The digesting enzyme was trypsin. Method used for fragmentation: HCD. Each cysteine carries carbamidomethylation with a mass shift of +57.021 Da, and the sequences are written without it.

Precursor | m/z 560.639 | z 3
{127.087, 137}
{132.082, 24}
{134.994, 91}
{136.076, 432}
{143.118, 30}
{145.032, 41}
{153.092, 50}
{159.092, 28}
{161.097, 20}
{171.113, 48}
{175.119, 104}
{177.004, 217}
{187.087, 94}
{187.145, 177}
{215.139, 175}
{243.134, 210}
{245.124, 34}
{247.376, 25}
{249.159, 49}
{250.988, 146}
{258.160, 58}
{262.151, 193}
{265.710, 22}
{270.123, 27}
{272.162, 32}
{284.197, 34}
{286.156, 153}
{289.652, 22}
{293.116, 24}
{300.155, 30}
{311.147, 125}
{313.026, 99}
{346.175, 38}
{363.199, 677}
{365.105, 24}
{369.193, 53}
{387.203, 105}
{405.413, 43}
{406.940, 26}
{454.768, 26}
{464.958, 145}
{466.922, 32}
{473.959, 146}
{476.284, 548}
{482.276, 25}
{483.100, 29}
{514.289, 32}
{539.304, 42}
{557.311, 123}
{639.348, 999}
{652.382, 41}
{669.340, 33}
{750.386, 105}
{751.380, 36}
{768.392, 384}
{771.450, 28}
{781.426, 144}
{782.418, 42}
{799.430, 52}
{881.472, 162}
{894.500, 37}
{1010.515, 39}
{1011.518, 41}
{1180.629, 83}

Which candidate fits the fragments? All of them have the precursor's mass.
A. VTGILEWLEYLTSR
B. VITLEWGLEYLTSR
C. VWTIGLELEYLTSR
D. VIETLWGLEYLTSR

C, peptide VWTIGLELEYLTSR. Matching b and y ions: 8 for A, 8 for B, 13 for C and 8 for D.

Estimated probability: 99%
What each peak is: imm Y (136.076), internal-IG-28 (143.118), imm W (159.092), internal-IG (171.113), y1 (175.119), internal-TI-28 (187.145), internal-TI (215.139), internal-LE (243.134), y2-17 (245.124), a2 (258.160), y2 (262.151), internal-TIG (272.162), internal-IGL (284.197), b2 (286.156), internal-EY (293.116), internal-GLE (300.155), y3-17 (346.175), y3 (363.199), b3-18 (369.193), b3 (387.203), y4 (476.284), b4-18 (482.276), b5-18 (539.304), b5 (557.311), y5 (639.348), b6-18 (652.382), y6-18 (750.386), y6 (768.392), b7-18 (781.426), y13-17^2 (782.418), b7 (799.430), y7 (881.472), b8-18 (894.500), y8 (1010.515), y8+i (1011.518), y10 (1180.629)